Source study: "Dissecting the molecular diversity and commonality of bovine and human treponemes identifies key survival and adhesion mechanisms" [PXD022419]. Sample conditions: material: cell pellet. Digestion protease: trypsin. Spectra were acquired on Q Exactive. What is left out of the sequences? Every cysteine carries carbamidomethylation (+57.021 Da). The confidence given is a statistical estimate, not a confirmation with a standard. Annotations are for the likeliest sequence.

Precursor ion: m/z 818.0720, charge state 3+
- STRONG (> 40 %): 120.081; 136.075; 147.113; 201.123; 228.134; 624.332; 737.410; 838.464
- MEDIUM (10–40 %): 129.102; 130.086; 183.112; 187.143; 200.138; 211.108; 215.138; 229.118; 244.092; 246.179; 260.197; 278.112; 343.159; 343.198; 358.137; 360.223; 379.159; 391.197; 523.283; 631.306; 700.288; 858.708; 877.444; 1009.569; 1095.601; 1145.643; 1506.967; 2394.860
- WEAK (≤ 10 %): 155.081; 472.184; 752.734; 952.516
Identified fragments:
Imm-F 120.081
a2 201.123
internal IN 228.134
Imm-Y 136.075
y7 838.464
y5 624.332
y1 147.113
y6 737.410
internal NE 244.092
y3 360.223
y1-H2O 129.102
internal TYN 379.159
internal YN 278.112
y10 1095.601
y1-NH3 130.086
internal IT 215.138
y3-NH3 343.198
y4 523.283
internal IT-CO 187.143
y2 246.179
b3 343.159
b6 700.288
internal NEN 358.137
b2-H2O 211.108
b2 229.118
internal IN-CO 200.138
ID: DINENNPPTGTGFSGITLTYNVK [secure]
Modified residues: none
Formula: C107H166N28O38
Calculated monoisotopic mass: 2451.1918 Da
Mass error: +1.0 ppm
Explained intensity: 83%
Backbone bonds with an ion: 11 of 22
From protein: VOC domain-containing protein (HMPREF9195_02229, A0AA87NNY0)
Position in protein: 59-81
Observed mass: 2451.194 Da
Residues the ladder does not order: D1-I2, E4-N6, P7-F13, S14-I16